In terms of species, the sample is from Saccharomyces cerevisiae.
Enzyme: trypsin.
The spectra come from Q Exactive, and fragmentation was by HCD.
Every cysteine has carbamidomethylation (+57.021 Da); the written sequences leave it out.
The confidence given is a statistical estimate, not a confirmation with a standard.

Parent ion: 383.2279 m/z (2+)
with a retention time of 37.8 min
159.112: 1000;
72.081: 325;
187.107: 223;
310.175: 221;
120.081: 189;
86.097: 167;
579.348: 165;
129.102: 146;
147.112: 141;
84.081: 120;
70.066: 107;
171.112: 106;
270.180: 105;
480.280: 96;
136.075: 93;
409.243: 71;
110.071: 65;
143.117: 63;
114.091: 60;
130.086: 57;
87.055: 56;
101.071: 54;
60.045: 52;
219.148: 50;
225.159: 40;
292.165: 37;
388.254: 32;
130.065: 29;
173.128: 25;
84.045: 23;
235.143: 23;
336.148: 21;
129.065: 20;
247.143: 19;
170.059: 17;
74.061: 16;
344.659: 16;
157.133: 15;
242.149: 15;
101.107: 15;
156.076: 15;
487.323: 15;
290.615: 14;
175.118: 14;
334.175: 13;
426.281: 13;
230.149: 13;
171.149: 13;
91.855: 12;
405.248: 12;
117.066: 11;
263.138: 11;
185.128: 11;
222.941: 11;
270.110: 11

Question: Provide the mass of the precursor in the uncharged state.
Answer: Taking the proton mass 1.00728 off the m/z and then multiplying by 2 gives 764.441 Da.

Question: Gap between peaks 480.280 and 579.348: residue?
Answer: They sit 99.068 apart, and that matches valine (V) (residue mass 99.068).

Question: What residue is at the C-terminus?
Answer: Lysine [K].

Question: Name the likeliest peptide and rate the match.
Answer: SVVAVYK [0.99]

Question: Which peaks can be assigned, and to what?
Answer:
y1: 147.112
y2: 310.175
y3: 409.243
y4: 480.280
y5: 579.348
b2: 187.107
y1-H2O: 129.102
y1-NH3: 130.086
y2-H2O: 292.165
a1: 60.045
a2: 159.112
internal-VA-CO: 143.117
internal-VA: 171.112
internal-VY-CO: 235.143
internal-VY: 263.138
internal-VVA: 270.180
internal-AVY: 334.175
immonium V: 72.081
immonium K-NH3: 84.081
immonium K: 101.107
immonium Y: 136.075

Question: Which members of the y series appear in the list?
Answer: y1, y2, y3, y4 and y5.

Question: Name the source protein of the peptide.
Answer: Actin-related protein 2/3 complex subunit 1 (ARC40, P38328), residues 10 to 16.